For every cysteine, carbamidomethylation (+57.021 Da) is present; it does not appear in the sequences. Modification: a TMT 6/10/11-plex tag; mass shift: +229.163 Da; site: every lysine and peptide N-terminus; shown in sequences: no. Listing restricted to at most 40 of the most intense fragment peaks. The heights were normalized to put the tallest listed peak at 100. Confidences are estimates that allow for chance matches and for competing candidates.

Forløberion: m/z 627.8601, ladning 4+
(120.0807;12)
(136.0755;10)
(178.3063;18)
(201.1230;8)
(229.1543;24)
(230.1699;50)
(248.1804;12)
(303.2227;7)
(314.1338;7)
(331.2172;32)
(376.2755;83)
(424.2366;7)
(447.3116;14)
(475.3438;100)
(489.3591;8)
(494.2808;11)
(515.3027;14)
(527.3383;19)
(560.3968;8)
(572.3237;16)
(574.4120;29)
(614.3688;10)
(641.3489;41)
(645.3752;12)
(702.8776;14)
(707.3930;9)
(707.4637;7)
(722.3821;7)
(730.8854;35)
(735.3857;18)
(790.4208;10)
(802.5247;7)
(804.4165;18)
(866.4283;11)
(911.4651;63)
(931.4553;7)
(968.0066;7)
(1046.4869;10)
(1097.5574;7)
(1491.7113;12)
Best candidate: TPVSSDDDKGFVDLVVK, 99%
Modifications: only the fixed ones
Elemental formula: C104[13C]12H189N22[15N]3O35
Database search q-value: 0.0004
Observed mass: 2507.411 Da
Residues whose order the peaks leave open: P2-V3, S5-D7, K9-G10
Ion assignments:
m/z 120.0807: immonium F
m/z 230.1699: intact tag
m/z 303.2227: a(1)
m/z 331.2172: b(1)
m/z 376.2755: y(1)
m/z 475.3438: y(2)
m/z 527.3383: b(3)
m/z 574.4120: y(3)
m/z 614.3688: b(4)
m/z 730.8854: b(10)++
m/z 802.5247: y(5)
m/z 804.4165: b(11)++
m/z 911.4651: b(13)++
m/z 931.4553: b(7)
m/z 968.0066: b(14)++
m/z 1046.4869: b(8)

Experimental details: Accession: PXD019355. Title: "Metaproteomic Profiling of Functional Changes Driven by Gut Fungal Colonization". The material is from Mus musculus. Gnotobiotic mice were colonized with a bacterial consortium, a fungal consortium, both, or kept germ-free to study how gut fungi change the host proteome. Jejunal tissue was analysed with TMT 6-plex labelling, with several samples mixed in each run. Conditions of this sample: material: jejunal tissue. Proteolytic enzyme: trypsin. Measured on Orbitrap Fusion Lumos (HCD).